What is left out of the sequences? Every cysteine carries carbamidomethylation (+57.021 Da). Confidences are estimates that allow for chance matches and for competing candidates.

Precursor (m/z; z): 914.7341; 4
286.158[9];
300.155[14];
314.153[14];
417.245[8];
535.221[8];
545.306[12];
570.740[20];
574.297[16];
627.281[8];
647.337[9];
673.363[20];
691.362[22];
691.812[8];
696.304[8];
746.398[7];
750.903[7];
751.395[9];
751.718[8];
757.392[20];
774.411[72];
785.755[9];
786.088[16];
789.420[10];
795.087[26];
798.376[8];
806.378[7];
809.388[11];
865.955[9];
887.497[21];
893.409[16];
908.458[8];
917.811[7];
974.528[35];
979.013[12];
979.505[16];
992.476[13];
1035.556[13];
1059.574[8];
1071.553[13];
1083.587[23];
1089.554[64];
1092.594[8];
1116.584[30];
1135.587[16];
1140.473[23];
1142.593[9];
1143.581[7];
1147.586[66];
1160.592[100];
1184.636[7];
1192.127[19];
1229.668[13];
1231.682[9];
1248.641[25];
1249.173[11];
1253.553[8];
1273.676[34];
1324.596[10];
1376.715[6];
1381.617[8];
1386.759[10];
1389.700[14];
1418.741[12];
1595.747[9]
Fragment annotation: y3 at 417.245, y4 at 545.306, y5 at 673.363, y6 at 774.411, y7 at 887.497, y8 at 974.528, y9 at 1089.554, y10 at 1160.592, y11 at 1273.676, y12 at 1386.759, b3 at 314.153, b6 at 647.337, b7 at 746.398, b13++ at 750.903, b19++ at 1071.553, b20++ at 1135.587, b20+++ at 757.392, b21++ at 1192.127, b21+++ at 795.087, a3 at 286.158, int IAD at 300.155
Likeliest peptide: (+26)-MGVPVHVNIEEIRKPETDAQLIADSITQQLER
Confidence: 0.30
Could also be: none
Observed mass: 3654.907 Da

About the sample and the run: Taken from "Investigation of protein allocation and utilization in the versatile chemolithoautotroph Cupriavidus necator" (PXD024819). The analysed material came from Cupriavidus necator H16. Sample conditions: strain: H16 (DSM 428); genome: GCA_000009285.2; material: whole cells; setting: chemostat steady state; medium: minimal medium, ammonium limitation (fructose carbon source); dilution rate: 0.20 per hour. The digest was prepared with trypsin. Instrument = Q Exactive HF; fragmentation = HCD.